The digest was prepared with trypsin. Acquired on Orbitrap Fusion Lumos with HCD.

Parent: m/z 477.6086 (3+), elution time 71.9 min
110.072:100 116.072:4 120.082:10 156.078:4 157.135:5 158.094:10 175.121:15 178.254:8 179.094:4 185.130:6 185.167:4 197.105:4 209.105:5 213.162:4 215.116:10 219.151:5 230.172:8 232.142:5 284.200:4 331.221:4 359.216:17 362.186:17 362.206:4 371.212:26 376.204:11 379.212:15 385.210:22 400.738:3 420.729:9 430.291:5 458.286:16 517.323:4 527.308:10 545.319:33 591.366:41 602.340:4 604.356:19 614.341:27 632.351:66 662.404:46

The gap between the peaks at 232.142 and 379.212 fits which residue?
The spacing of 147.070 matches phenylalanine (F), whose residue mass is 147.068.

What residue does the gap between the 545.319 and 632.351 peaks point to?
Observed 87.032, residue mass 87.032, matched to serine (S).

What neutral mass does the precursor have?
The value is 1429.804 Da, the product of (m/z − 1.00728) and 3.

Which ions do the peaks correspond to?
mz,ion
110.072,imm. H
632.351,b4
662.404,y6
591.366,y5
545.319,b3
614.341,b4-18
385.210,b5^2+
604.356,a4
362.186,y3-17
359.216,b1
458.286,b2
175.121,y1
379.212,y3
376.204,b5-18^2+
158.094,y1-17
215.116,y2-17
120.082,imm. F
527.308,b3-18
420.729,b6^2+
230.172,tag ion
185.130,int AL
157.135,int AL-28
209.105,int HA
430.291,a2
232.142,y2
331.221,a1
185.167,int LV-28
284.200,int ALV
213.162,int LV
517.323,a3

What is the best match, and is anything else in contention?
#1 (+229.16)-EVSSHALVFGR, confident, 99%